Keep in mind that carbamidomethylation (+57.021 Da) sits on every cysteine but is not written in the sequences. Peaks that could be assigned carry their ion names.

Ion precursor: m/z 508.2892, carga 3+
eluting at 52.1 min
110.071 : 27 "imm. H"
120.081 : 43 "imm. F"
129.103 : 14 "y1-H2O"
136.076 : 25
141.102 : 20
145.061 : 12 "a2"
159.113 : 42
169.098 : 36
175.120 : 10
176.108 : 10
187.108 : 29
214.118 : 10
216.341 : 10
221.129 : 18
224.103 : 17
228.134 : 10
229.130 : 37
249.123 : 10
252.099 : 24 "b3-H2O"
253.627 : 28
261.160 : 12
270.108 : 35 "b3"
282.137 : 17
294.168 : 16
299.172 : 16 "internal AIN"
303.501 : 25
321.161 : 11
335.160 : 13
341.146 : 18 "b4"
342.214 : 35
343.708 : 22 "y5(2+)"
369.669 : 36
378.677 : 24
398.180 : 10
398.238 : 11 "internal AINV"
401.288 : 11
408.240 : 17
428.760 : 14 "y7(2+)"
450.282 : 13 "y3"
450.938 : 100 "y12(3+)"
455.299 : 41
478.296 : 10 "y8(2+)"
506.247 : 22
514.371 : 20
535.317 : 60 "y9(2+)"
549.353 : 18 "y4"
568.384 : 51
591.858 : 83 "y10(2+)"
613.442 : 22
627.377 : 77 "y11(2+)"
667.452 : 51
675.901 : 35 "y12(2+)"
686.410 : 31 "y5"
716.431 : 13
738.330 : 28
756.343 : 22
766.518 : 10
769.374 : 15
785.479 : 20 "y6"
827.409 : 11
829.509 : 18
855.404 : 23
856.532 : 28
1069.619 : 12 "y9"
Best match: [+27.9949]-GSPAINVAVHVFRK
Match confidence: 85%
Modified residues: formylation on the N-terminus | Matched intensity: 43% | Protein: Transthyretin (TTR, P02766) | Residues: 42-55 | Observed mass: 1521.846 Da

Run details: Source organism: Homo sapiens. The enzyme used for digestion was trypsin. How were the ions fragmented? By HCD.